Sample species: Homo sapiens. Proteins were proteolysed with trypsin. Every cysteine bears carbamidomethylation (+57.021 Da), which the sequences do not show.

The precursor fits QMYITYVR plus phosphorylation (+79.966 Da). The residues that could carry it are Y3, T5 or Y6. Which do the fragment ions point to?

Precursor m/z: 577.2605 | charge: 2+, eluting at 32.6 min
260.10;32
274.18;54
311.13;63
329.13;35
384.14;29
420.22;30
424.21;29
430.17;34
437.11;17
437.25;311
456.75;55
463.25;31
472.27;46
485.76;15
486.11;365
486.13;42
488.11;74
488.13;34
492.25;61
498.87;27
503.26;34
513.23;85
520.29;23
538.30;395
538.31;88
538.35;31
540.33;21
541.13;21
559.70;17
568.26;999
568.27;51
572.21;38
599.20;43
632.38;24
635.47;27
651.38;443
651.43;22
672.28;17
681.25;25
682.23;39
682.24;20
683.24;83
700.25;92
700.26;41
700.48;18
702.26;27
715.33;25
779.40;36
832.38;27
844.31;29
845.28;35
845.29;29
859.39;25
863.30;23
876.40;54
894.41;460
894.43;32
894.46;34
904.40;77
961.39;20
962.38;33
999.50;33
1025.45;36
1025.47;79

The assignment to Y3 agrees with y_4 at 538.30 and y_5 at 651.38, while the assignment to T5 does not. Supporting ion data: y_3 at 437.25, y_4 at 538.30 and y_5 at 651.38. Fit: Y3, not Y6. The site is Y3, that is, QMY[+79.9663]ITYVR.

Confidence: 0.99
Peak identities: precursor-H2O^2 = 568.26; y_6 = 894.41; y_5 = 651.38; y_4 = 538.30; b_3-NH3 = 486.11; y_3 = 437.25; b_5-NH3 = 700.25; y_7^2 = 513.23; y_6-H2O = 876.40; y_2 = 274.18; b_4-NH3 = 599.20; y_7 = 1025.45; b_7-NH3 = 962.38; b_2 = 260.10; y_3-NH3 = 420.22; b_6-NH3 = 863.30; y_4-H2O = 520.29; b_7-H2O = 961.39